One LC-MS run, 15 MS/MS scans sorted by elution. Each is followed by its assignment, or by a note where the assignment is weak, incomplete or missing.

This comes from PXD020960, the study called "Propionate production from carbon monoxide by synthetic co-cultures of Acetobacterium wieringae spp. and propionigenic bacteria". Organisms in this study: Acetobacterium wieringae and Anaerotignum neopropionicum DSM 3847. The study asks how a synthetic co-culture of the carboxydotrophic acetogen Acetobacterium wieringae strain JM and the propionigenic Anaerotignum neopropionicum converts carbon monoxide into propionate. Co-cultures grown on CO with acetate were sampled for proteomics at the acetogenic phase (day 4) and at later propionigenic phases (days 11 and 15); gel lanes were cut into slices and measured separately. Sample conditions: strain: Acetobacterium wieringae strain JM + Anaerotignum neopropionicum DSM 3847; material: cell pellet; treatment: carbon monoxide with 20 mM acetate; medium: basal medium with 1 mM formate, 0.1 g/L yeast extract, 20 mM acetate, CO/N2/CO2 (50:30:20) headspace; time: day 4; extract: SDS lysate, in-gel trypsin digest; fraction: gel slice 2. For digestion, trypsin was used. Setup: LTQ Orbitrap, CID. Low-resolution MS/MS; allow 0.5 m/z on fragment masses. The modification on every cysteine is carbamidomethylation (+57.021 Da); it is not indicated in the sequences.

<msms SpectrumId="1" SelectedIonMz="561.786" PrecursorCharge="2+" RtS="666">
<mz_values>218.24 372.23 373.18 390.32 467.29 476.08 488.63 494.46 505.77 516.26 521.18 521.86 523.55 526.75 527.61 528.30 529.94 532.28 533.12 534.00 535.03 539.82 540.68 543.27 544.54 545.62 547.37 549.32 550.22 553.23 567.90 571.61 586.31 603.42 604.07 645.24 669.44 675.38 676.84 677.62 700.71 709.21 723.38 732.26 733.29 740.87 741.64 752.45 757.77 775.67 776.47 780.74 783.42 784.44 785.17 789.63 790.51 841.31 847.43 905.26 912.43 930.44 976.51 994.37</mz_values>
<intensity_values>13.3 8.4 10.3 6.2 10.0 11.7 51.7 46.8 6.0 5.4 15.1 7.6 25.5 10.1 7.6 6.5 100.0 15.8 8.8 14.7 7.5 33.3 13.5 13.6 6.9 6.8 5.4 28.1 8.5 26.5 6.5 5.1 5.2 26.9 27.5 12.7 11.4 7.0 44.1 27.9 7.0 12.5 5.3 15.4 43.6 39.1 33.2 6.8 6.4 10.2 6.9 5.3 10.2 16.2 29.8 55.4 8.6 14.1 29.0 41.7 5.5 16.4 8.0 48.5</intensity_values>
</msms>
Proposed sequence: KFNPM[+15.9949]AAEAK, probability 85%
Organism: Anaerotignum neopropionicum | Observed mass: 1121.557 Da
Ions assigned: 218.24 = y2, 372.23 = b3-18, 373.18 = b3-17, 390.32 = b3, 488.63 = b9(2+) or y9-18(2+), 733.29 = y7, 847.43 = y8, 905.26 = b8, 976.51 = b9, 994.37 = y9

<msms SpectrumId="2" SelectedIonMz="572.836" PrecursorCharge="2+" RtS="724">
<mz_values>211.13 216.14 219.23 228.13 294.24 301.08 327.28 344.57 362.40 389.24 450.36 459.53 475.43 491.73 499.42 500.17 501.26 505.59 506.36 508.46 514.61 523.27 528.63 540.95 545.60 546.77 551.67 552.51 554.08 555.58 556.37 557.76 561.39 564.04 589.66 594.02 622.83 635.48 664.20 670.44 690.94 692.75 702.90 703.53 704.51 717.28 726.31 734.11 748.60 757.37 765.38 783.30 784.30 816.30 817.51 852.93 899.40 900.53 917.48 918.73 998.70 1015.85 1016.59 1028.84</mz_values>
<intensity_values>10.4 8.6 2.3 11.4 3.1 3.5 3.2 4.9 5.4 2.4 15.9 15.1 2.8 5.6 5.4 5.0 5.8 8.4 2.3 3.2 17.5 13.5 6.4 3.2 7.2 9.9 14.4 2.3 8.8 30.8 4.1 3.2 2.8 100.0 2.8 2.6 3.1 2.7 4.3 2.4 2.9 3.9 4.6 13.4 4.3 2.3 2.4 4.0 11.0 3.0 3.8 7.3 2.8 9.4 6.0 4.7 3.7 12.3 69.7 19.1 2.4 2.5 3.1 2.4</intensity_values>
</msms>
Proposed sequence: VQTLNNISKK, probability 95%
Observed mass: 1143.657 Da
Ions assigned: 211.13 = b2-17, 228.13 = b2, 301.08 = a3, 450.36 = y8-18(2+), 459.53 = y8(2+), 475.43 = y4, 523.27 = y9(2+), 564.04 = precursor-18(2+), 670.44 = b6, 703.53 = y6, 704.51 = y6+i, 765.38 = b7-18, 783.30 = b7, 784.30 = b7+i, 816.30 = y7, 899.40 = y8-18, 900.53 = y8-17, 917.48 = y8, 998.70 = b9

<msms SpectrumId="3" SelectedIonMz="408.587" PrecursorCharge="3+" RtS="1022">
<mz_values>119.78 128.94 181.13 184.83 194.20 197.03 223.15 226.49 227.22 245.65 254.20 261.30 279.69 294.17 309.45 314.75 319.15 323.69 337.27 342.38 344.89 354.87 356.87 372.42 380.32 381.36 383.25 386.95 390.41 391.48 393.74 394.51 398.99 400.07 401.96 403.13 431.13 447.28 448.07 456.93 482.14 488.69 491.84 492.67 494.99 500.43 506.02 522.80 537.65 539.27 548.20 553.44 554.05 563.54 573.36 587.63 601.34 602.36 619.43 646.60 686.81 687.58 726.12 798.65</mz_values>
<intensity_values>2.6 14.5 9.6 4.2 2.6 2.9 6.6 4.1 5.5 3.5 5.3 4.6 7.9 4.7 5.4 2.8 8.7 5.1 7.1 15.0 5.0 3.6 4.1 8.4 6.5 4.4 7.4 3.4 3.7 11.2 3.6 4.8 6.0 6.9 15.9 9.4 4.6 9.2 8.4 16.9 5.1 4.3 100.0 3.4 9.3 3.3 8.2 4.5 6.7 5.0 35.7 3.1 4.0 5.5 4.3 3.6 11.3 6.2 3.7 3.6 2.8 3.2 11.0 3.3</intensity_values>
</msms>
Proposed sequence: KLPSDGLIKPR, probability 50%
Observed mass: 1222.739 Da
Ions assigned: 342.38 = y6(2+), 491.84 = y9(2+), 548.20 = y10(2+)

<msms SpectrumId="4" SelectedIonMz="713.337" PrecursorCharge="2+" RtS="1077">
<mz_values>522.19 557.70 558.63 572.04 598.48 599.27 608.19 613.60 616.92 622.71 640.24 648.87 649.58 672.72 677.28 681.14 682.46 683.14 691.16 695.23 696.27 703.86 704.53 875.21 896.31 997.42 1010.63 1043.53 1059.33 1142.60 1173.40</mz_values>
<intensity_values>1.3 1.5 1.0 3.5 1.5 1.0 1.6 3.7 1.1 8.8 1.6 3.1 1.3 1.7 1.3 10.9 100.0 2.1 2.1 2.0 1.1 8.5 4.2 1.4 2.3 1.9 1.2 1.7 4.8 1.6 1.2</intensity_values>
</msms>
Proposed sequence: unknown
Observed mass: 1424.659 Da

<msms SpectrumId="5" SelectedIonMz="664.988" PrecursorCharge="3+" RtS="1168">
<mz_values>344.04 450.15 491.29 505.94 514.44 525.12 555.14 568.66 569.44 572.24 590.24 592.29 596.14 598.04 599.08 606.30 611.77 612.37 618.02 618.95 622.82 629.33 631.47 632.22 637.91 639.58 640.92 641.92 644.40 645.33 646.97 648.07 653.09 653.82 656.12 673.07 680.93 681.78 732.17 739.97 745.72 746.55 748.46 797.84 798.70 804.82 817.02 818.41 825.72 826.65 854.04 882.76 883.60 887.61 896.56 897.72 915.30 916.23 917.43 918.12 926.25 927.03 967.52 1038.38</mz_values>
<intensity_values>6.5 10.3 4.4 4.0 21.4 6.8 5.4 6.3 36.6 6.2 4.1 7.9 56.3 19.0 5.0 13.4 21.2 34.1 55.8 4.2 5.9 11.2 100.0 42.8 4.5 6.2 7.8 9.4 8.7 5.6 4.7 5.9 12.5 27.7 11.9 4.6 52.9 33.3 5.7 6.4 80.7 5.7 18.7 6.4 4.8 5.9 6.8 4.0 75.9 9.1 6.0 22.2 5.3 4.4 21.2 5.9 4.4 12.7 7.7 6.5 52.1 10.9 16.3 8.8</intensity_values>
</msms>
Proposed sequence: AASNCEVAYENVRVPASR, probability 98%
Organism: Anaerotignum neopropionicum | Observed mass: 1991.942 Da
Ions assigned: 344.04 = b4, 514.44 = y9(2+), 596.14 = y10(2+), 618.02 = y16(3+), 631.47 = y11(2+), 680.93 = y12(2+), 732.17 = b7, 745.72 = y13(2+), 825.72 = y14(2+), 882.76 = y15(2+), 926.25 = y16(2+)

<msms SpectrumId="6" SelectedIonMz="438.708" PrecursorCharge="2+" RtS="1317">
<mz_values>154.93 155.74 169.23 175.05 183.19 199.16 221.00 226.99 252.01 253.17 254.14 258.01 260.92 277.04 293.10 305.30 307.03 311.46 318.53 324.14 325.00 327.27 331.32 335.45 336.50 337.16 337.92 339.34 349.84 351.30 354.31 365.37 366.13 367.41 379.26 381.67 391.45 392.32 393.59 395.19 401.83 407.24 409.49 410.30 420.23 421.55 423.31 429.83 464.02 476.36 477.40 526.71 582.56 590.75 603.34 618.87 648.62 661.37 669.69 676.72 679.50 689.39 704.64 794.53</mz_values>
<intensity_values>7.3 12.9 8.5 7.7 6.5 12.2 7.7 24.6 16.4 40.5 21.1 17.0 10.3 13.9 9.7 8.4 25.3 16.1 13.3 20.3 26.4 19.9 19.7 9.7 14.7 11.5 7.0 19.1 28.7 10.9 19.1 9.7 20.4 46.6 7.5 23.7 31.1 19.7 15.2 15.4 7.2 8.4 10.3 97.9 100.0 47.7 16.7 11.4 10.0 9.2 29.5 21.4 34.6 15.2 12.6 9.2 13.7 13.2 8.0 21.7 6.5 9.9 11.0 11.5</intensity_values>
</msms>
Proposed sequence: no confident match
Observed mass: 875.401 Da

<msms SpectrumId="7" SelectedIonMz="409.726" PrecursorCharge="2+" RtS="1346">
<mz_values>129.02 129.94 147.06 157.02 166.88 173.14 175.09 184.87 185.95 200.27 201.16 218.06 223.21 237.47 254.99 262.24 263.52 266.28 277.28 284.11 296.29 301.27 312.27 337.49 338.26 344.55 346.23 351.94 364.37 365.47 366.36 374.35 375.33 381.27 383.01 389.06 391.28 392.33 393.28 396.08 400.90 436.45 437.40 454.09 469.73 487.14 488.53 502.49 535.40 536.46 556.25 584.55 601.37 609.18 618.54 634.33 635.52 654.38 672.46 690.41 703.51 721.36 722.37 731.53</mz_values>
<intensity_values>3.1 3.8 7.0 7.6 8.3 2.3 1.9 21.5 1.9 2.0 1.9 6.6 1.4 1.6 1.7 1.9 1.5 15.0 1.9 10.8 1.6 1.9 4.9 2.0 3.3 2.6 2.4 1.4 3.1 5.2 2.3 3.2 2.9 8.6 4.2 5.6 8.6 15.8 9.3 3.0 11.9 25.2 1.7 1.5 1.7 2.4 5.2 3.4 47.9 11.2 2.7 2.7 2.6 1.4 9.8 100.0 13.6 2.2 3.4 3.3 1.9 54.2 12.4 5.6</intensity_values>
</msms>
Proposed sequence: unidentified
Observed mass: 817.437 Da

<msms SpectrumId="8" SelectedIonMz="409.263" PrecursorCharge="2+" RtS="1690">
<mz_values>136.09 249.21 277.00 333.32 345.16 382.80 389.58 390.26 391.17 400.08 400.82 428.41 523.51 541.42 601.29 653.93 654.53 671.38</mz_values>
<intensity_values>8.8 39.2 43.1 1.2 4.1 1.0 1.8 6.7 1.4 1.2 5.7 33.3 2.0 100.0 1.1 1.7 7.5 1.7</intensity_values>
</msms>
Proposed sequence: YLIPLAK, probability 55%; YIIAPLK, probability 30%
Observed mass: 816.511 Da
Ions assigned (top candidate): 249.21 = a2, 277.00 = b2, 390.26 = b3, 391.17 = b3+i, 428.41 = y4, 523.51 = y5-18, 541.42 = y5, 654.53 = y6

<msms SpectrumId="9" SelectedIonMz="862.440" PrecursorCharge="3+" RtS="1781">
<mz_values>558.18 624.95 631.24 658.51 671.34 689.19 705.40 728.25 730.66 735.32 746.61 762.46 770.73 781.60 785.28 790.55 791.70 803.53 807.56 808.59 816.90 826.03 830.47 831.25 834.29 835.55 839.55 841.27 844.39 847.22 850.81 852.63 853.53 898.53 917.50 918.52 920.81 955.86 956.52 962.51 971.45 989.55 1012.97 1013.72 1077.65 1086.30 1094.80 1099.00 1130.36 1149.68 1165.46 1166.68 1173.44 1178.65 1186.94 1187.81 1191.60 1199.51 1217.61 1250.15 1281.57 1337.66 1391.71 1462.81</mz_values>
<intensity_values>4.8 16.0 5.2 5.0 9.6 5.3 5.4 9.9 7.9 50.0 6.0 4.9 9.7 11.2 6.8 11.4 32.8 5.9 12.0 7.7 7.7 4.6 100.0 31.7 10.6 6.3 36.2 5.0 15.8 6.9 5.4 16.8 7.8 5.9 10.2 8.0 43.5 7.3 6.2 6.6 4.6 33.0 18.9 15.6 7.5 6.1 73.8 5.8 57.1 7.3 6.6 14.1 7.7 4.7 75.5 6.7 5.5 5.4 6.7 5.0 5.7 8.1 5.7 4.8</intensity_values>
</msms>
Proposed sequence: unassigned
Observed mass: 2584.298 Da

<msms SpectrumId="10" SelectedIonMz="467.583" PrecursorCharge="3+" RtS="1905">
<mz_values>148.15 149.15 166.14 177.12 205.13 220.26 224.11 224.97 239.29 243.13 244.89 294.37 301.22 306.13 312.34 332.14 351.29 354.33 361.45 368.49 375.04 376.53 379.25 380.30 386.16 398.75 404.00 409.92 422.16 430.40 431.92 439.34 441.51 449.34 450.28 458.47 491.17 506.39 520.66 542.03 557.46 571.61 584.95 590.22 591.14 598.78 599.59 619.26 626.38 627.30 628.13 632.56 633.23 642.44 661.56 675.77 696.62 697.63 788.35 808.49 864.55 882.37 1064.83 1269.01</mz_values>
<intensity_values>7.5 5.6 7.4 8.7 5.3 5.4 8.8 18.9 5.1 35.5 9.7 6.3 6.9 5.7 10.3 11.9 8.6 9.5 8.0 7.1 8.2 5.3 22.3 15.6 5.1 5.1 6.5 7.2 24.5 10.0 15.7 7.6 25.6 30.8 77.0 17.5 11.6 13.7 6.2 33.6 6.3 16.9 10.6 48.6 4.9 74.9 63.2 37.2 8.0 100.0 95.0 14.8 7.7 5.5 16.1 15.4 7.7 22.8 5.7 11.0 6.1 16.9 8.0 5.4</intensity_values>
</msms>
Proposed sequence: unknown
Observed mass: 1399.727 Da

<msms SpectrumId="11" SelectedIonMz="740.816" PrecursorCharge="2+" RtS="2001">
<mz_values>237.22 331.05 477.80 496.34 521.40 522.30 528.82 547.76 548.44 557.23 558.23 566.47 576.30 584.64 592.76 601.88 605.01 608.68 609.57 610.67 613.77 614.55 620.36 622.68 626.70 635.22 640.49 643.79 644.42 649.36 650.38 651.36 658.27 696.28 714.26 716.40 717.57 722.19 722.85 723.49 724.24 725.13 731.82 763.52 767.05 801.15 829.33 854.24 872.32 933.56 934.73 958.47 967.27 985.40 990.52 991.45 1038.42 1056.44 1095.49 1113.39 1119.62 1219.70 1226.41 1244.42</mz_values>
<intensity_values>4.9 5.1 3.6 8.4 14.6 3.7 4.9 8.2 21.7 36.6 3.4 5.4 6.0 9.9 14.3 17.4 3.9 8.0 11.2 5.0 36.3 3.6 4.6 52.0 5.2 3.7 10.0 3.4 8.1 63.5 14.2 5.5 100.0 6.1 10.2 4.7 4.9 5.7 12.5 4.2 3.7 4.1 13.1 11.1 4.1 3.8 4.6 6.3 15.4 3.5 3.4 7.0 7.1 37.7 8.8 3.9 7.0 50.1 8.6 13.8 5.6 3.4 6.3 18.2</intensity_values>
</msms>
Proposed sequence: unassigned
Observed mass: 1479.617 Da

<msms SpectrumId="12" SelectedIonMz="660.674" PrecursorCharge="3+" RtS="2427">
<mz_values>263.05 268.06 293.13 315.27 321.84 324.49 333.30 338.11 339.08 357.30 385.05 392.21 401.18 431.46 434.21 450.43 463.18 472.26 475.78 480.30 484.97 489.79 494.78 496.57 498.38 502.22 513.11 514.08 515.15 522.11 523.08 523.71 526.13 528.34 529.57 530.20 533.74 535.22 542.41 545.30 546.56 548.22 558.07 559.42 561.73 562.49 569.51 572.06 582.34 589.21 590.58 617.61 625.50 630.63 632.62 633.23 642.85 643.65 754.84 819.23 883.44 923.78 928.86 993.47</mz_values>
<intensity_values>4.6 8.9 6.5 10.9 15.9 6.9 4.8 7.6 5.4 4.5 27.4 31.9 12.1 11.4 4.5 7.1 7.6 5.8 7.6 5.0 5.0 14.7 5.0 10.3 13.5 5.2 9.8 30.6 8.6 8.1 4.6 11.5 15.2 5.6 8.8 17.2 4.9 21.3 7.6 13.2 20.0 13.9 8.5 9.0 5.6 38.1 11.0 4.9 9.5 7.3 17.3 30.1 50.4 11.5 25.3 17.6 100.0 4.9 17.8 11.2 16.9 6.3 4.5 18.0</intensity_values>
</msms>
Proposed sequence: unassigned
Observed mass: 1979.000 Da

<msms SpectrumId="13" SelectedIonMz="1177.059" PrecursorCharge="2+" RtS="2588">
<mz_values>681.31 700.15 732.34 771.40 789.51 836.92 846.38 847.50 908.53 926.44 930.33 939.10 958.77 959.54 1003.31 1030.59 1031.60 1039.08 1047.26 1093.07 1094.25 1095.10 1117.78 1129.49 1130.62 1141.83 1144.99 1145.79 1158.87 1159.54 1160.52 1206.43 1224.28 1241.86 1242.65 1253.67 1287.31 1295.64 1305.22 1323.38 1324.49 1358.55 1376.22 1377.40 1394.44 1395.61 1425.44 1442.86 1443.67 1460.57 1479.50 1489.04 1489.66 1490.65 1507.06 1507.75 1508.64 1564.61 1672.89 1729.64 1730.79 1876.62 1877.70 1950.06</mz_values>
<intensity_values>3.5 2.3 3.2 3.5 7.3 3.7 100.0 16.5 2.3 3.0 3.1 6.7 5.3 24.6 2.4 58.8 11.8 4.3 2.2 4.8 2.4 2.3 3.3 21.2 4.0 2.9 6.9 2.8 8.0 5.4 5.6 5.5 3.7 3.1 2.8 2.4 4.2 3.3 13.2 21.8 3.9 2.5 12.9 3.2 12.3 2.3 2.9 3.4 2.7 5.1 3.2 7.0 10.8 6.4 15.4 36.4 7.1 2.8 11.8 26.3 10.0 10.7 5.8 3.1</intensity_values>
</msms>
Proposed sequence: no confident match
Observed mass: 2352.103 Da

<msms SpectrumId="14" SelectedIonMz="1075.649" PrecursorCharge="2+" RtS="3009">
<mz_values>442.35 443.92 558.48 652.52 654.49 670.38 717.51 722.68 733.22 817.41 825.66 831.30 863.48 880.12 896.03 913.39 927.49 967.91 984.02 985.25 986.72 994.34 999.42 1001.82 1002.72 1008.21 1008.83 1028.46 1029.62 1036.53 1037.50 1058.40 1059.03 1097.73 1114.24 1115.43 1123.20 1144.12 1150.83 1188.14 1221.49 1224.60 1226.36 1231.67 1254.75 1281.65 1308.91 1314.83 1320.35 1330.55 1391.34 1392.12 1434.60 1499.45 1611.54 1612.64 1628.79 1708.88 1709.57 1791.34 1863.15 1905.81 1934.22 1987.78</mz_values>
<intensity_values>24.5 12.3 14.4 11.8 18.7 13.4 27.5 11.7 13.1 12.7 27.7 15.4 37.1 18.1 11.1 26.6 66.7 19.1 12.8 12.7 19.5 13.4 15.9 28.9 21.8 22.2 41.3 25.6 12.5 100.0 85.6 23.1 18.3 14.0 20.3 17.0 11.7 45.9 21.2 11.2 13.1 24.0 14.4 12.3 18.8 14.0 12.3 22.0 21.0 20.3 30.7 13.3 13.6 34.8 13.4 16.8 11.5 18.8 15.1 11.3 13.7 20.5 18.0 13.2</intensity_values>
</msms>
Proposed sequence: VVLPIKWSLIGLENILNTK, probability 30%
Observed mass: 2149.283 Da
Ions assigned: 831.30 = y7, 927.49 = y8-17, 1036.53 = b9, 1314.83 = y12, 1628.79 = y14, 1934.22 = y17-18

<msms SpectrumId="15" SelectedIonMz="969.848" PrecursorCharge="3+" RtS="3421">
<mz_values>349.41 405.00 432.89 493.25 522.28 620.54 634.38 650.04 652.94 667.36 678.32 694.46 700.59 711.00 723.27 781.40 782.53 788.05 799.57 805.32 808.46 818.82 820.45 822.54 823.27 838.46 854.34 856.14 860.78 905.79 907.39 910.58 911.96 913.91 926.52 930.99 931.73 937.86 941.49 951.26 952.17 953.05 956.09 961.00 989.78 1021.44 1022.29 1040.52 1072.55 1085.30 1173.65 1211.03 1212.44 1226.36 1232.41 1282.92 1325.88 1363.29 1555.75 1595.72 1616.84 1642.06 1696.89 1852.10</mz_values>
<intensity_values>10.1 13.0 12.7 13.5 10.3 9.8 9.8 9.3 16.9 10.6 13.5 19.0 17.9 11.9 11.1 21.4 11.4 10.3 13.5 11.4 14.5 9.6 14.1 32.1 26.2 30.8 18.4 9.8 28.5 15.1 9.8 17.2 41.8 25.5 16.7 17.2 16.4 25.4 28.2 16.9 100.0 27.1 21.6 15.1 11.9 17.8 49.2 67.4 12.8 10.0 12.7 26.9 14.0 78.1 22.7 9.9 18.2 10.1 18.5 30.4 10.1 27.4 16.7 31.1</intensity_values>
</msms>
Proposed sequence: unassigned
Observed mass: 2906.522 Da